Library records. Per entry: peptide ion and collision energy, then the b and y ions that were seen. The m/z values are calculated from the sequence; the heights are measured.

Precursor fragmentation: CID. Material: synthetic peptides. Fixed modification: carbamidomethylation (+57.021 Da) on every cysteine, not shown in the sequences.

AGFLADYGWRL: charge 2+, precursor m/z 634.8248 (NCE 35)
569.28 ... 100.00 [b10^2]
880.43 ... 49.54 [y7]
809.39 ... 37.74 [y6]
531.30 ... 26.86 [y4]
694.37 ... 21.51 [y5]
460.26 ... 15.31 [b5]
738.35 ... 14.97 [b7]
981.45 ... 12.63 [b9]
288.20 ... 11.29 [y2]
575.28 ... 10.42 [b6]
993.52 ... 10.40 [y8]
389.22 ... 9.77 [b4]
570.80 ... 9.53 [y9^2]
276.13 ... 9.44 [b3]
474.28 ... 8.59 [y3]
795.37 ... 7.17 [b8]
599.31 ... 6.65 [y10^2]
497.26 ... 4.16 [y8^2]
1137.55 ... 1.52 [b10]
405.20 ... 0.51 [y6^2]
1140.58 ... 0.32 [y9]
1197.61 ... 0.05 [y10]

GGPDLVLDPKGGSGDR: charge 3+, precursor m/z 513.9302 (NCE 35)
387.20 ... 100.00 [y8^2]
550.79 ... 44.30 [y11^2]
501.25 ... 31.95 [y10^2]
444.71 ... 29.63 [y9^2]
607.33 ... 19.68 [y12^2]
767.39 ... 16.25 [b8]
440.21 ... 14.57 [b5]
652.37 ... 13.35 [b7]
713.37 ... 11.39 [y14^2]
539.28 ... 11.10 [b6]
664.84 ... 9.94 [y13^2]
548.24 ... 5.53 [y6]
327.13 ... 3.97 [b4]
175.12 ... 2.02 [y1]
338.67 ... 1.38 [y7^2]
491.22 ... 1.23 [y5]
683.34 ... 1.08 [b15^2]
676.34 ... 0.92 [y7]
773.39 ... 0.82 [y8]
347.17 ... 0.70 [y3]
553.80 ... 0.59 [b12^2]
434.20 ... 0.52 [y4]
212.10 ... 0.51 [b3]
597.31 ... 0.49 [b13^2]
525.28 ... 0.43 [b11^2]
174.09 ... 0.19 [y3^2]
246.11 ... 0.19 [y5^2]
888.42 ... 0.15 [y9]
992.54 ... 0.10 [b10]
864.45 ... 0.09 [b9]
741.88 ... 0.06 [y15^2]
1193.62 ... 0.04 [b13]
290.15 ... 0.02 [y2]
1001.50 ... 0.02 [y10]

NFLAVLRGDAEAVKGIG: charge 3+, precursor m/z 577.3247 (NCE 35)
734.93 ... 100.00 [y15^2]
678.39 ... 76.71 [y14^2]
678.87 ... 76.71 [b13^2]
593.33 ... 21.26 [y12^2]
593.81 ... 21.26 [b11^2]
375.20 ... 19.98 [b3]
642.87 ... 19.53 [y13^2]
827.97 ... 15.67 [b16^2]
262.12 ... 11.55 [b2]
544.35 ... 10.89 [y6]
771.43 ... 10.64 [b15^2]
536.79 ... 9.92 [y11^2]
545.31 ... 8.45 [b5]
629.33 ... 7.78 [b12^2]
446.24 ... 7.14 [b4]
407.75 ... 5.60 [b7^2]
473.31 ... 5.44 [y5]
742.91 ... 4.76 [b14^2]
673.39 ... 4.50 [y7]
529.29 ... 4.31 [b10^2]
916.47 ... 3.98 [y10]
744.43 ... 3.49 [y8]
493.77 ... 3.36 [b9^2]
374.24 ... 2.59 [y4]
814.49 ... 2.33 [b7]
658.39 ... 1.77 [b6]
372.72 ... 1.74 [y8^2]
986.54 ... 1.29 [b9]
808.46 ... 1.21 [y16^2]
1057.58 ... 0.84 [b10]
246.14 ... 0.65 [y3]
430.23 ... 0.52 [y9^2]
1356.73 ... 0.49 [b13]
337.20 ... 0.48 [y7^2]
458.74 ... 0.35 [y10^2]
436.26 ... 0.31 [b8^2]
871.51 ... 0.25 [b8]
189.12 ... 0.24 [y2]
859.45 ... 0.21 [y9]
1186.62 ... 0.20 [b11]
1257.66 ... 0.15 [b12]
237.16 ... 0.06 [y5^2]

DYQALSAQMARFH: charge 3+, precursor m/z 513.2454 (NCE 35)
630.32 ... 100.00 [y11^2]
566.29 ... 48.12 [y10^2]
474.23 ... 22.55 [y8^2]
530.77 ... 14.42 [y9^2]
279.10 ... 9.19 [b2]
478.19 ... 8.83 [b4]
459.25 ... 8.05 [y3]
407.16 ... 6.61 [b3]
430.71 ... 6.58 [y7^2]
591.28 ... 4.41 [b5]
678.31 ... 2.59 [b6]
156.08 ... 2.45 [y1]
303.15 ... 1.61 [y2]
661.32 ... 1.29 [y5]
395.19 ... 1.29 [y6^2]
618.30 ... 0.77 [b11^2]
331.17 ... 0.66 [y5^2]
711.85 ... 0.54 [y12^2]
877.41 ... 0.49 [b8]
530.28 ... 0.32 [y4]
265.65 ... 0.31 [y4^2]
230.13 ... 0.20 [y3^2]
749.35 ... 0.16 [b7]
789.38 ... 0.14 [y6]
1008.45 ... 0.11 [b9]
1235.58 ... 0.09 [b11]
1131.57 ... 0.08 [y10]
152.08 ... 0.06 [y2^2]
860.42 ... 0.05 [y7]
947.45 ... 0.04 [y8]

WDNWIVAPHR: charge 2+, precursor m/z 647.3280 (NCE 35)
579.34 ... 100.00 [y5]
480.27 ... 95.75 [y4]
409.23 ... 89.26 [y3]
692.42 ... 58.59 [y6]
496.77 ... 39.28 [y8^2]
715.32 ... 24.34 [b5]
602.24 ... 23.07 [b4]
814.39 ... 19.67 [b6]
878.50 ... 17.02 [y7]
885.43 ... 16.72 [b7]
416.16 ... 11.71 [b3]
1119.54 ... 10.09 [b9]
992.54 ... 8.95 [y8]
302.11 ... 7.27 [b2]
554.29 ... 6.92 [y9^2]
1107.57 ... 2.85 [y9]
312.18 ... 2.18 [y2]
290.17 ... 1.87 [y5^2]
560.27 ... 1.25 [b9^2]
982.48 ... 0.98 [b8]

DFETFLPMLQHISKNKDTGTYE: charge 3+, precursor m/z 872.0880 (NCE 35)
931.46 ... 100.00 [y16^2]
988.00 ... 50.44 [y17^2]
1112.06 ... 37.94 [y19^2]
1061.54 ... 37.21 [y18^2]
1176.58 ... 21.69 [y20^2]
753.35 ... 9.18 [b6]
817.41 ... 3.61 [y14^2]
640.26 ... 3.38 [b5]
493.19 ... 3.06 [b4]
392.15 ... 2.33 [b3]
1152.57 ... 2.14 [b20^2]
1234.10 ... 2.12 [b21^2]
570.24 ... 1.82 [y5]
263.10 ... 1.73 [b2]
760.87 ... 1.44 [y13^2]
696.84 ... 1.33 [y12^2]
1142.53 ... 1.19 [y10]
882.93 ... 1.18 [y15^2]
1094.52 ... 1.13 [b9]
927.41 ... 0.97 [y8]
571.77 ... 0.87 [y10^2]
844.43 ... 0.84 [b14^2]
1023.01 ... 0.70 [b17^2]
1255.62 ... 0.63 [y11]
780.38 ... 0.57 [b13^2]
685.27 ... 0.55 [y6]
965.50 ... 0.53 [b16^2]
311.12 ... 0.53 [y2]
850.40 ... 0.47 [b7]
813.36 ... 0.46 [y7]
1102.05 ... 0.45 [b19^2]
1055.50 ... 0.40 [y9]
628.31 ... 0.39 [y11^2]
1073.54 ... 0.36 [b18^2]
981.44 ... 0.33 [b8]
1222.58 ... 0.20 [b10]
1392.68 ... 0.18 [y12]
528.25 ... 0.17 [y9^2]
901.45 ... 0.15 [b15^2]
469.19 ... 0.14 [y4]
1359.64 ... 0.13 [b11]
412.17 ... 0.12 [y3]
680.32 ... 0.12 [b11^2]
1472.72 ... 0.10 [b12]
1559.76 ... 0.06 [b13]
407.18 ... 0.06 [y7^2]
1520.73 ... 0.05 [y13]
464.21 ... 0.05 [y8^2]
1764.86 ... 0.03 [y15]
1687.85 ... 0.02 [b14]
1861.91 ... 0.01 [y16]
1801.89 ... 0.01 [b15]

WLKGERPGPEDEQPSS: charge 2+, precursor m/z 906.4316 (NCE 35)
761.87 ... 100.00 [b13^2]
756.85 ... 59.42 [y14^2]
1522.73 ... 56.98 [b13]
1265.63 ... 42.16 [b11]
770.43 ... 40.58 [b6]
1384.60 ... 39.65 [y13]
853.91 ... 39.48 [b15^2]
1042.43 ... 32.98 [y10]
888.36 ... 22.41 [y8]
1394.67 ... 18.80 [b12]
290.13 ... 16.87 [y3]
1198.53 ... 14.22 [y11]
1150.60 ... 13.84 [b10]
810.39 ... 13.42 [b14^2]
813.39 ... 11.22 [y15^2]
633.32 ... 10.19 [b11^2]
1512.69 ... 7.59 [y14]
614.33 ... 7.50 [b5]
924.51 ... 5.35 [b8]
697.84 ... 3.99 [b12^2]
1327.58 ... 3.60 [y12]
300.17 ... 3.12 [b2]
418.19 ... 2.83 [y4]
547.24 ... 2.46 [y5]
485.29 ... 2.19 [b4]
428.27 ... 1.97 [b3]
867.48 ... 1.65 [b7]
692.80 ... 1.30 [y13^2]
662.26 ... 1.23 [y6]
945.38 ... 1.12 [y9]
1021.56 ... 1.07 [b9]
511.28 ... 0.59 [b9^2]
575.80 ... 0.51 [b10^2]
791.31 ... 0.48 [y7]
1625.78 ... 0.45 [y15]
664.29 ... 0.43 [y12^2]
1706.81 ... 0.03 [b15]
1619.78 ... 0.02 [b14]

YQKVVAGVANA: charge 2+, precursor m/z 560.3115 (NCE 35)
845.49 ... 100.00 [b8]
502.26 ... 87.11 [y6]
618.36 ... 58.40 [b5]
828.49 ... 56.54 [y9]
916.53 ... 55.03 [b9]
689.40 ... 52.59 [b6]
515.79 ... 39.79 [b10^2]
275.14 ... 38.60 [y3]
292.13 ... 32.62 [b2]
431.22 ... 24.90 [y5]
700.40 ... 22.77 [y8]
519.29 ... 20.17 [b4]
601.33 ... 19.68 [y7]
204.10 ... 15.06 [y2]
458.77 ... 12.79 [b9^2]
746.42 ... 11.08 [b7]
420.22 ... 10.02 [b3]
423.25 ... 9.19 [b8^2]
374.20 ... 7.54 [y4]
478.78 ... 3.71 [y10^2]
956.55 ... 1.44 [y10]
345.20 ... 0.46 [b6^2]
1030.57 ... 0.15 [b10]

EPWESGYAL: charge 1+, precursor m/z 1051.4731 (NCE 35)
920.38 ... 100.00 [b8]
849.34 ... 56.79 [b7]
825.38 ... 14.92 [y7]
413.18 ... 11.57 [b3]
639.30 ... 7.51 [y6]
542.22 ... 6.27 [b4]
510.26 ... 6.10 [y5]
686.28 ... 5.63 [b6]
629.26 ... 3.69 [b5]
922.43 ... 2.88 [y8]
423.22 ... 0.62 [y4]
366.20 ... 0.37 [y3]

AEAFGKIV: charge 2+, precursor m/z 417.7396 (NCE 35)
634.39 ... 100.00 [y6]
201.09 ... 56.20 [b2]
717.39 ... 40.01 [b7]
563.36 ... 33.11 [y5]
272.12 ... 22.23 [b3]
604.31 ... 9.69 [b6]
231.17 ... 7.14 [y2]
317.70 ... 5.39 [y6^2]
359.20 ... 5.31 [b7^2]
359.27 ... 5.31 [y3]
382.22 ... 1.81 [y7^2]
476.21 ... 1.30 [b5]
282.18 ... 1.24 [y5^2]
763.43 ... 0.66 [y7]
118.09 ... 0.35 [y1]
419.19 ... 0.13 [b4]
416.29 ... 0.04 [y4]

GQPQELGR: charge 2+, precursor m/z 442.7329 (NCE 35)
350.19 ... 100.00 [y6^2]
699.38 ... 64.11 [y6]
186.09 ... 18.96 [b2]
175.12 ... 4.51 [y1]
710.35 ... 3.19 [b7]
411.20 ... 2.77 [b4]
414.22 ... 2.57 [y7^2]
232.14 ... 1.97 [y2]
345.22 ... 1.84 [y3]
474.27 ... 1.75 [y4]
540.24 ... 1.60 [b5]
653.33 ... 1.38 [b6]
602.33 ... 0.72 [y5]
283.14 ... 0.39 [b3]

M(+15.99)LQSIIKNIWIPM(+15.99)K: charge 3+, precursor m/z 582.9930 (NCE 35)
690.36 ... 100.00 [y5]
529.31 ... 56.20 [b9^2]
743.93 ... 50.54 [y12^2]
679.90 ... 32.01 [y11^2]
391.20 ... 29.61 [y3]
504.29 ... 25.42 [y4]
472.77 ... 21.46 [b8^2]
622.35 ... 17.58 [b10^2]
523.30 ... 13.13 [y8^2]
944.52 ... 12.88 [b8]
702.39 ... 11.59 [b6]
261.13 ... 10.53 [b2]
389.19 ... 8.97 [b3]
678.89 ... 8.86 [b11^2]
1057.61 ... 6.67 [b9]
800.47 ... 6.65 [y13^2]
800.93 ... 6.65 [b13^2]
917.49 ... 6.30 [y7]
636.38 ... 5.55 [y10^2]
345.69 ... 5.36 [y5^2]
830.48 ... 4.90 [b7]
803.45 ... 3.07 [y6]
476.22 ... 2.80 [b4]
459.25 ... 2.41 [y7^2]
402.23 ... 1.99 [y6^2]
415.74 ... 1.87 [b7^2]
589.30 ... 1.76 [b5]
727.42 ... 1.40 [b12^2]
294.15 ... 1.36 [y2]
1045.59 ... 1.10 [y8]
1243.69 ... 0.70 [b10]
1158.67 ... 0.36 [y9]